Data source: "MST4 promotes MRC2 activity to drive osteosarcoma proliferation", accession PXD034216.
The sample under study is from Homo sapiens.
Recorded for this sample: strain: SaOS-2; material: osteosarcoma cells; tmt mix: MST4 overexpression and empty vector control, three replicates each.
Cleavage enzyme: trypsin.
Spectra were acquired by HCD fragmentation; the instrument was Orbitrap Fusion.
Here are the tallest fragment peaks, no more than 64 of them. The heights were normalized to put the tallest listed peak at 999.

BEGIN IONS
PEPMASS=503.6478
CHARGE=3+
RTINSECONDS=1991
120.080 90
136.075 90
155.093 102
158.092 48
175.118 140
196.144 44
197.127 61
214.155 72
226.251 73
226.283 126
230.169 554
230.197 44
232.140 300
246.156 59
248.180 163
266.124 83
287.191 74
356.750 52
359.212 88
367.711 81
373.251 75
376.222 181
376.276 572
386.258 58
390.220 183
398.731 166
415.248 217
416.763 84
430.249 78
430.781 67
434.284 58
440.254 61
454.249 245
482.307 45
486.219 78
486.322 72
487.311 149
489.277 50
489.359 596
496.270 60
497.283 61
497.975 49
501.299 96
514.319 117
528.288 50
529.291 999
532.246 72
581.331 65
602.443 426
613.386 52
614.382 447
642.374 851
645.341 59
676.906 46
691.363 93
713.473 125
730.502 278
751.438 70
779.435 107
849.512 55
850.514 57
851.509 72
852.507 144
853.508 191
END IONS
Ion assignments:
| m/z | ion |
|---|---|
| 230.169 | tag ion |
| 266.124 | int HQ |
| 287.191 | b1 |
| 376.276 | y1 |
| 390.220 | b5^2 |
| 415.248 | b2 |
| 434.284 | y5^2 |
| 454.249 | b6^2 |
| 482.307 | y6-NH3^2 |
| 489.359 | y2 |
| 497.975 | precursor-NH3^3 |
| 501.299 | a3 |
| 529.291 | b3 |
| 602.443 | y3 |
| 614.382 | a4 |
| 642.374 | b4 |
| 713.473 | y4-NH3 |
| 730.502 | y4 |
| 751.438 | a5 |
| 779.435 | b5 |
Best candidate: (tmt)-GQNLHQILK(tmt) [0.99]
Molecular formula: C62[13C]8H119N17[15N]2O17
Monoisotopic mass: 1507.9240 Da
Precursor error: -1.6 ppm
Cleavages seen: 8 of 8
Protein match: Focadhesin (FOCAD, Q5VW36)
Position in protein: 465-473
Taxon: Homo sapiens
Measured neutral mass: 1507.922 Da
Stretches of unproven order: none